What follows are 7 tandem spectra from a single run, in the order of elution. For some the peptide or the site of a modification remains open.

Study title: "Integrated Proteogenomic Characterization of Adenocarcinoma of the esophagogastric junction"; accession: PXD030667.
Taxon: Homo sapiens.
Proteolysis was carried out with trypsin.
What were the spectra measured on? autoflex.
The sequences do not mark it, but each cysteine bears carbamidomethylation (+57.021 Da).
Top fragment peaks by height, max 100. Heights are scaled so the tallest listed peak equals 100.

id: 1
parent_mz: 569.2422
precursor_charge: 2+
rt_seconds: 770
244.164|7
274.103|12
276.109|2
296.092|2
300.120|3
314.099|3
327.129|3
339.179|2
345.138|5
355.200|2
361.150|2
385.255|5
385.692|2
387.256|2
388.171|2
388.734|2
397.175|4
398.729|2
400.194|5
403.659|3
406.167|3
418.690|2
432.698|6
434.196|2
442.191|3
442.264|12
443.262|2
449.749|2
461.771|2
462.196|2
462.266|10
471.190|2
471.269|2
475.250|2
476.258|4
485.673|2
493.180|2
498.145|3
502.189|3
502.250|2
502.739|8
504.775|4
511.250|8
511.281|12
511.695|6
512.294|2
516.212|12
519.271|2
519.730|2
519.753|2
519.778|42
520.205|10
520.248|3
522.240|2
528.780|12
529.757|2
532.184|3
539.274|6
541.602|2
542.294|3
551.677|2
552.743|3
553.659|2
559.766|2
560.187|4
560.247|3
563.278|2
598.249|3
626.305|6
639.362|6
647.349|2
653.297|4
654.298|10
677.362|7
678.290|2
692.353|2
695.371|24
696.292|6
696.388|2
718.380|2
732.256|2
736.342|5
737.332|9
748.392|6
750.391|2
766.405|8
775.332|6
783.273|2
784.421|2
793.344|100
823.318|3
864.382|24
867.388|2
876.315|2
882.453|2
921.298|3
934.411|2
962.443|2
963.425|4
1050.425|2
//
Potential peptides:
  SGEAPSS[Phospho]PTPK, 0.95
Intensity explained: 44%; From protein: DNA ligase 3 (LIG3, P49916); Precursor neutral mass: 1136.470 Da
Ions assigned: 793.344 y7 | 695.371 y7-H3PO4 | 864.382 y8 | 274.103 b3 | 511.281 y5-H3PO4 | 442.264 y4 | 766.405 y8-H3PO4 | 244.164 y2 | 432.698 y8^2 | 775.332 y7-H2O | 696.292 y6 | 345.138 b4 | 397.175 y7^2 | 520.248 p-H3PO4^2 | 598.249 b7-H3PO4 | 442.191 b5 | 327.129 b4-H2O | 388.171 y7-H2O^2 | 876.315 b9-H2O

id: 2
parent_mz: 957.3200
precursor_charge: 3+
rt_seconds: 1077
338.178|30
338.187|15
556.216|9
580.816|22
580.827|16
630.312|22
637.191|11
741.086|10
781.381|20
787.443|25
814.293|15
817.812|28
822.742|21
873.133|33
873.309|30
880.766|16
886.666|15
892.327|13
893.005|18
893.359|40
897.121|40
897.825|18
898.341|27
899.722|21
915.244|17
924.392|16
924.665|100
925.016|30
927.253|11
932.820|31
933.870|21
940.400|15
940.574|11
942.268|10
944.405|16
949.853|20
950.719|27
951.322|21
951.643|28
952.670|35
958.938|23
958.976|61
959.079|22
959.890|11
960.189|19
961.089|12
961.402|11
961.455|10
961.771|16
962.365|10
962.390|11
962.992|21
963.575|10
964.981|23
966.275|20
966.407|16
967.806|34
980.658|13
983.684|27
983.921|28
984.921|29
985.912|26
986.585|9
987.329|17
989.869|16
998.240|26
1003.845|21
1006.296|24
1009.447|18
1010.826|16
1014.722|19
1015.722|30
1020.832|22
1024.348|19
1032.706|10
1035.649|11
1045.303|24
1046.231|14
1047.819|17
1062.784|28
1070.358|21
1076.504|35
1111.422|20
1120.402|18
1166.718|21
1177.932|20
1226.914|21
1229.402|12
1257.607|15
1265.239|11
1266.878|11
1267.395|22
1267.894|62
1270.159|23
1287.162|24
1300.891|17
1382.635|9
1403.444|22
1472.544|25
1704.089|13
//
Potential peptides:
  RNS[Phospho]DRSEDGY[Phospho]HS[Phospho]DGDYGEHDYR, 0.10
  RNSDRS[Phospho]EDGY[Phospho]HS[Phospho]DGDYGEHDYR, 0.10
  RNS[Phospho]DRS[Phospho]EDGYHS[Phospho]DGDYGEHDYR, 0.05
  RNS[Phospho]DRS[Phospho]EDGY[Phospho]HSDGDYGEHDYR, 0.05
  other, 0.70
Precursor neutral mass: 2868.938 Da
Ions assigned, assuming the first: 924.665 p-H3PO4^3 | 338.178 y2 | 951.643 p-NH3^3 | 822.742 b12^2 | 951.322 p-H2O^3 | 1111.422 y9 | 966.275 b15^2 | 1047.819 b16^2 | 1266.878 b20^2 | 556.216 y9^2

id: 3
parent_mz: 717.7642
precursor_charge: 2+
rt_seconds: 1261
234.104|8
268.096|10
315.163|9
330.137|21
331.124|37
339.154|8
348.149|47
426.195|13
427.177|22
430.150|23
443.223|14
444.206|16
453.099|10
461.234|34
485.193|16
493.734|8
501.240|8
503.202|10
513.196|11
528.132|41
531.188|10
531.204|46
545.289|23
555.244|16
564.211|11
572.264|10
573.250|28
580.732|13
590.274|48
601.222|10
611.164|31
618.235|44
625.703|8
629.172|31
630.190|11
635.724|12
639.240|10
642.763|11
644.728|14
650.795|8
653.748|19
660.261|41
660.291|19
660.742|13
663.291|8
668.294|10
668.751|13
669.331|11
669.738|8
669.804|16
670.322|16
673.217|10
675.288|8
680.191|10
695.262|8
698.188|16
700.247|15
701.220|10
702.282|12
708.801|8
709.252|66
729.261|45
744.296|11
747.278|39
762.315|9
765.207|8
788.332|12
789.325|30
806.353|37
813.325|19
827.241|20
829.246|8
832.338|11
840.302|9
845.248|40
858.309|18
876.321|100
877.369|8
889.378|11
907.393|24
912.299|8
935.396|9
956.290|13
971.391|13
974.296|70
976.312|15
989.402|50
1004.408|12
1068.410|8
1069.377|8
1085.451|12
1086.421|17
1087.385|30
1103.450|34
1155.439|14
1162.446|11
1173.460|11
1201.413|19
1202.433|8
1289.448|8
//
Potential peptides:
  S[Phospho]ASSDTSEELNSQ, 0.65
  SASS[Phospho]DTSEELNSQ, 0.20
  SAS[Phospho]SDTSEELNSQ, 0.15
From protein: Na(+)/H(+) exchange regulatory cofactor NHE-RF1 (NHERF1, O14745); Precursor neutral mass: 1433.514 Da
Ions assigned, assuming the first: 876.321 b9-H3PO4 | 974.296 b9 | 709.252 p-NH3^2 | 989.402 b10-H3PO4 | 590.274 y5 | 348.149 y3 | 531.204 b6-H3PO4 | 618.235 b7-H3PO4 | 528.132 b5 | 845.248 b8 | 747.278 b8-H3PO4 | 331.124 y3-NH3 | 806.353 y7 | 1103.450 b11-H3PO4 | 461.234 y4 | 629.172 b6 | 611.164 b6-H2O | 1087.385 b10 | 789.325 y7-NH3 | 573.250 y5-NH3 | 907.393 y8 | 430.150 b5-H3PO4 | 330.137 y3-H2O | 827.241 b8-H2O | 1201.413 b11 | 444.206 y4-NH3 | 698.188 b7-H2O | 443.223 y4-H2O | 956.290 b9-H2O | 702.282 y6-NH3 | 788.332 y7-H2O | 1004.408 y9-H2O | 889.378 y8-H2O | 572.264 y5-H2O | 315.163 LNS internal | 234.104 y2 | 1069.377 b10-H2O

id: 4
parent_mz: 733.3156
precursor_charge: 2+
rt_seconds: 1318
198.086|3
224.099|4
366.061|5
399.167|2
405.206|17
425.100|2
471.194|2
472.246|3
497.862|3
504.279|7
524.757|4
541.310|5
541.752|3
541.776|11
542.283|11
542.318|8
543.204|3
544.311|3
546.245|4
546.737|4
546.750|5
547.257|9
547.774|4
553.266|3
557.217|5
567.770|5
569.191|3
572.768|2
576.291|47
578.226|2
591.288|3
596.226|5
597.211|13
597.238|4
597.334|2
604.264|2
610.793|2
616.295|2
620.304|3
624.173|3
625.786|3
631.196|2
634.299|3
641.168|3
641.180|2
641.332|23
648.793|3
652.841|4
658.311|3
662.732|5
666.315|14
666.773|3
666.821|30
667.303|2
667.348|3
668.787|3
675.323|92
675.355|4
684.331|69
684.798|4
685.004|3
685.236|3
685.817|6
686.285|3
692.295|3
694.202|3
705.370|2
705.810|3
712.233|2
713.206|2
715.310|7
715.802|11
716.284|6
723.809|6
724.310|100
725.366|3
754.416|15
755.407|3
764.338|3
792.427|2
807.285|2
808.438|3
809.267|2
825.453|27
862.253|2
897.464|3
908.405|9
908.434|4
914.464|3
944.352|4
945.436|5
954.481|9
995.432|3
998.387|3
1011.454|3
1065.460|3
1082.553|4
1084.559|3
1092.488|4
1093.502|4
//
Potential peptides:
  ESS[Phospho]QEALHVTER, 0.95
Intensity explained: 46%; From protein: Gremlin-1 (GREM1, O60565); Precursor neutral mass: 1464.617 Da
Ions assigned: 724.310 p-H2O^2 | 684.331 p-H3PO4^2 | 576.291 y10-H3PO4^2 | 825.453 y7 | 641.332 y5 | 405.206 y3 | 754.416 y6 | 542.283 y9^2 13C | 541.776 y9^2 | 954.481 y8 | 504.279 y4 | 366.061 b3-H2O | 1082.553 y9 | 944.352 b8-H2O | 808.438 y7-NH3 | 668.787 y11^2 | 543.204 b5-H3PO4 | 694.202 b6-H2O | 807.285 b7-H2O | 641.180 b5

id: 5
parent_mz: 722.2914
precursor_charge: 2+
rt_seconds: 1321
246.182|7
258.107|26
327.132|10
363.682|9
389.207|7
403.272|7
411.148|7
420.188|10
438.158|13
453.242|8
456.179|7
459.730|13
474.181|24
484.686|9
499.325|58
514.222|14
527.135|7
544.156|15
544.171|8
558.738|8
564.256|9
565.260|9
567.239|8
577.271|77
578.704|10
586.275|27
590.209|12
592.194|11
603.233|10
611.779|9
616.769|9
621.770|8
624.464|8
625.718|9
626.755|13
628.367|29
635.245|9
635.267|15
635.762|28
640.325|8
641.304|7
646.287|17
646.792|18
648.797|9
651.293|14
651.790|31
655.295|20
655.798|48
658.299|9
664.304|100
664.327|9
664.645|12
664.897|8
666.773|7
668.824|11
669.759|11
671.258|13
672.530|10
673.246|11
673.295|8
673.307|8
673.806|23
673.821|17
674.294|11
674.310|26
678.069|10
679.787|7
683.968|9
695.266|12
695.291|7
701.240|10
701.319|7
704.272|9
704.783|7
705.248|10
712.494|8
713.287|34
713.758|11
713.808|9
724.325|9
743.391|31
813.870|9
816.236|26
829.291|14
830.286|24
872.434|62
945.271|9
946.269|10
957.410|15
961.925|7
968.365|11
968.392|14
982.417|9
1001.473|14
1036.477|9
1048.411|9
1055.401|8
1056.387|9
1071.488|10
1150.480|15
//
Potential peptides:
  SSTS[Phospho]EEDEPGVVK, 0.65
  SST[Phospho]SEEDEPGVVK, 0.25
From protein: Nuclear receptor coactivator 7 (NCOA7, Q8NI08); Precursor neutral mass: 1442.568 Da
Ions assigned, assuming the first: 872.434 y8 | 499.325 y5 | 713.287 p-H2O^2 | 743.391 y7 | 628.367 y6 | 586.275 y11-H3PO4^2 | 816.236 b7 | 258.107 b3-H2O | 474.181 b5-H3PO4 | 635.267 y11^2 | 1150.480 y10-H2O | 1001.473 y9 | 626.755 y11-NH3^2 | 946.269 b8 13C | 603.233 b6-H3PO4 | 363.682 y7-NH3^2 | 945.271 b8 | 673.307 p-H3PO4^2 | 246.182 y2

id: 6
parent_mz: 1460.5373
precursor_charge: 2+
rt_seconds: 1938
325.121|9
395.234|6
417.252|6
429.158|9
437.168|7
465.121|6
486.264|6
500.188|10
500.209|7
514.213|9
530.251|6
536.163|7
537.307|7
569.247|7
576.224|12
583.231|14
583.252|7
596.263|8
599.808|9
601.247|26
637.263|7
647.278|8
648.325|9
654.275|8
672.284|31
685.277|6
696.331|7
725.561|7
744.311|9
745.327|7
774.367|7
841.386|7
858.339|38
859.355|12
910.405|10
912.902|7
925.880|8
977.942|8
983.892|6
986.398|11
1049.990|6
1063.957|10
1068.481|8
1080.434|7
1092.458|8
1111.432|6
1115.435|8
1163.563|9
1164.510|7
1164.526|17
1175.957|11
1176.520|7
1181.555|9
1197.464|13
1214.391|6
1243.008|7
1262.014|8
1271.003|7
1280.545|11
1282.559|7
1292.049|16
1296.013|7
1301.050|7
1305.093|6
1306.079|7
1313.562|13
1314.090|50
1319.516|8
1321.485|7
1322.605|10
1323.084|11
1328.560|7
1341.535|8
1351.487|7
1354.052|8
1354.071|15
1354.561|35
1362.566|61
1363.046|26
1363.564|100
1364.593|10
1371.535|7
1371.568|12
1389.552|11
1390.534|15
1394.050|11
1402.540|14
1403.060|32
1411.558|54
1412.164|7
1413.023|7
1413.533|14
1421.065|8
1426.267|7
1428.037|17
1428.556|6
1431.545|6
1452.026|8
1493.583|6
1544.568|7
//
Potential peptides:
  SPDEATAADQES[Phospho]EDDLSAS[Phospho]RTS[Phospho]LER, 0.65
  SPDEATAADQES[Phospho]EDDLS[Phospho]ASRTS[Phospho]LER, 0.15
  SPDEATAADQES[Phospho]EDDLSAS[Phospho]RT[Phospho]SLER, 0.05
  SPDEATAADQES[Phospho]EDDLSASRT[Phospho]S[Phospho]LER, 0.05
From protein: FERM, ARHGEF and pleckstrin domain-containing protein 1 (FARP1, Q9Y4F1); Precursor neutral mass: 2919.060 Da
Ions assigned, assuming the first: 1411.558 p-H3PO4^2 | 858.339 b9 | 672.284 b7 | 601.247 b6 | 583.231 b6-H2O | 1197.464 y21-H3PO4^2 | 986.398 b10 | 910.405 y7-H3PO4 | 500.188 b5 | 1181.555 y10-H3PO4 | 429.158 b4 | 514.213 PDEAT internal | 654.275 b7-H2O | 1319.516 y23-H3PO4^2 | 1452.026 p-NH3^2 | 1115.435 b11 | 1068.481 y9-H3PO4 | 841.386 y6 | 1111.432 y19-H3PO4^2 | 685.277 y5 | 486.264 y4-H3PO4

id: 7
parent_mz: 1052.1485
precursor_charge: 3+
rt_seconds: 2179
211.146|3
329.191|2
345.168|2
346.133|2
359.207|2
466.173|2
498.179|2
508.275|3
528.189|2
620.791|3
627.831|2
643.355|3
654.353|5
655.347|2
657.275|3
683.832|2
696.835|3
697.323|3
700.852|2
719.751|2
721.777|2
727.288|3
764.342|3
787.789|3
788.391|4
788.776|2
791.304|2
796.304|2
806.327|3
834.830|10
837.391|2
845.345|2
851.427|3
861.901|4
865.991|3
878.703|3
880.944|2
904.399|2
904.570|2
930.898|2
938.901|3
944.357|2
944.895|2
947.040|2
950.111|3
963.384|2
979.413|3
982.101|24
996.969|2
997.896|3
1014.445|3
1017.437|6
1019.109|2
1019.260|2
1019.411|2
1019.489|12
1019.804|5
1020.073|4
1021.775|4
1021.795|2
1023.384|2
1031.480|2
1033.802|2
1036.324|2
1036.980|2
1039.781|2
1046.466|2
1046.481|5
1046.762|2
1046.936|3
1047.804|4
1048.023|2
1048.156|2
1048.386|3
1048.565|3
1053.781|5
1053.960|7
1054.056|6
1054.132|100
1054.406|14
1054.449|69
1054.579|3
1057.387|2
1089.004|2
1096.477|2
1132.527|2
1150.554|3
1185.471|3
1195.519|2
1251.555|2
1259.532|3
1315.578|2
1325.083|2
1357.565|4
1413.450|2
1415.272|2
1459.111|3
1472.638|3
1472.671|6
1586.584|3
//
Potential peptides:
  PIPEAEEAQRPEPVGTSSNADSAS[Phospho]PDLGPR, 0.30
  PIPEAEEAQRPEPVGTSSNADS[Phospho]ASPDLGPR, 0.10
  other, 0.60
Precursor neutral mass: 3153.424 Da
Ions assigned, assuming the first: 982.101 y28^3 | 1019.489 p-H3PO4^3 | 1017.437 y20^2 | 1046.481 y21-H3PO4^2 | 654.353 y6 | 851.427 b16^2 | 727.288 y14^2 | 1472.638 y28^2 | 1259.532 y24^2 | 508.275 b5 | 979.413 y9 | 806.327 y16^2 | 211.146 b2 | 329.191 y3 | 1315.578 y25-NH3^2 | 837.391 b8 | 904.399 y18^2 | 1046.466 p-NH3^3